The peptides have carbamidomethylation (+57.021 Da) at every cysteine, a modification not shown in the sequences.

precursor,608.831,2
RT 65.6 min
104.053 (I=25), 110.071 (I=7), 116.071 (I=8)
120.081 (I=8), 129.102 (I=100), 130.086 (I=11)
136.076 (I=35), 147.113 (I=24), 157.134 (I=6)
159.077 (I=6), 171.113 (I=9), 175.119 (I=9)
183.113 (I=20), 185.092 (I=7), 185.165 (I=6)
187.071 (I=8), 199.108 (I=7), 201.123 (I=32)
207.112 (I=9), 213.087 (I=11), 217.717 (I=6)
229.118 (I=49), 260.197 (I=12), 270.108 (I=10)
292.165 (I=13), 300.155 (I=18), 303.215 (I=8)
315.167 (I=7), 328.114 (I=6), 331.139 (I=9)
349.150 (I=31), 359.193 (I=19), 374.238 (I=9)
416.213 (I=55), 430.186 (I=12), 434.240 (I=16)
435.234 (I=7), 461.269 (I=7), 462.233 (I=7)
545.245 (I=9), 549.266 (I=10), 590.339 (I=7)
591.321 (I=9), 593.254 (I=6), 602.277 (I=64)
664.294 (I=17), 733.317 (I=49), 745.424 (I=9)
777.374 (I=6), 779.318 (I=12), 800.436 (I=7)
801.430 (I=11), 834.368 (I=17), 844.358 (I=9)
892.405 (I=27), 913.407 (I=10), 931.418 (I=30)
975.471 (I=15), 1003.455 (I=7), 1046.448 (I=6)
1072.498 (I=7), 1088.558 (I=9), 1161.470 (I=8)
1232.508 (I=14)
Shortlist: {"KLGSEGEDLIR": 0.90}
Mods: none; Monoisotopic mass: 1215.6459 Da; Bond coverage: 4 of 10; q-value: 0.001; Protein match: Neutral amino acid transporter A (SLC1A4, P43007); Location: 239-249; Order taken from the database: G3-S4, E5-I10
Peak identities: {"y(1)": 175.12, "y(7)++": 416.21, "y(9)": 975.47, "y(10)": 1088.56}
Likely interfering peptide: LDAYKADDPTMGEGPDK, 3+, precursor 608.28. Ions: y(1) 147.11, b(2) 229.12, b(3) 300.16, y(3) 359.19, y(6) 602.28, y(7) 733.32, b(7) 777.37, y(8) 834.37, b(8) 892.41, y(9) 931.42, y(10) 1046.45, y(11) 1161.47, y(12) 1232.51

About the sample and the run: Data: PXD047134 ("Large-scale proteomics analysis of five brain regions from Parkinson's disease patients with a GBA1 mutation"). Organism of origin: Homo sapiens. Sample conditions: material: brain tissue; clinical group: idiopathic Parkinson's disease. The peptides result from digestion with trypsin. Acquired on Q Exactive HF with HCD.